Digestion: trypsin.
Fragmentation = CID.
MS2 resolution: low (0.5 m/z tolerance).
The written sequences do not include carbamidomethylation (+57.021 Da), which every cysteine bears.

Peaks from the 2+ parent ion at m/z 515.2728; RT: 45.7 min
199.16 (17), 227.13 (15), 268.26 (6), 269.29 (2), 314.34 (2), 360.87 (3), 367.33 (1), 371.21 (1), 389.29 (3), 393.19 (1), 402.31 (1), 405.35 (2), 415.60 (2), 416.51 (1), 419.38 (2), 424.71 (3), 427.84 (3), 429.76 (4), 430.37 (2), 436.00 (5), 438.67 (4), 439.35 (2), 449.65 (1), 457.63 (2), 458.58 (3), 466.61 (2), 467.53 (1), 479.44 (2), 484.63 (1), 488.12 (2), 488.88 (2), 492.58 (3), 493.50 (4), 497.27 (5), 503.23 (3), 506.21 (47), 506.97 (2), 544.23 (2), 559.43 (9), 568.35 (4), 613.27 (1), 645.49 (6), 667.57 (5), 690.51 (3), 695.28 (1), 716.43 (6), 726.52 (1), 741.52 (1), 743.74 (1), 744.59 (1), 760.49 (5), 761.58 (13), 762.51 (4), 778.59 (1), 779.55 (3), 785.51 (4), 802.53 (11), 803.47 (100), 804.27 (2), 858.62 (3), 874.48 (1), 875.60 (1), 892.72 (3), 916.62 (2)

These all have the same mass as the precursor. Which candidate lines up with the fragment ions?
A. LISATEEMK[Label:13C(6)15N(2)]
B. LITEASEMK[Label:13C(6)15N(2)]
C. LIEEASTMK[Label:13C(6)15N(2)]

A, which is LISATEEMK[Label:13C(6)15N(2)]. b and y ions matched to peaks: 12 for A, 9 for B and 7 for C.

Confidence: 0.99
Peak annotations: y5 645.49, y7 803.47, b2 227.13, b3 314.34, y2-H2O 268.26, y7-H2O 785.51, a2 199.16, parent-H2O 2+ 506.21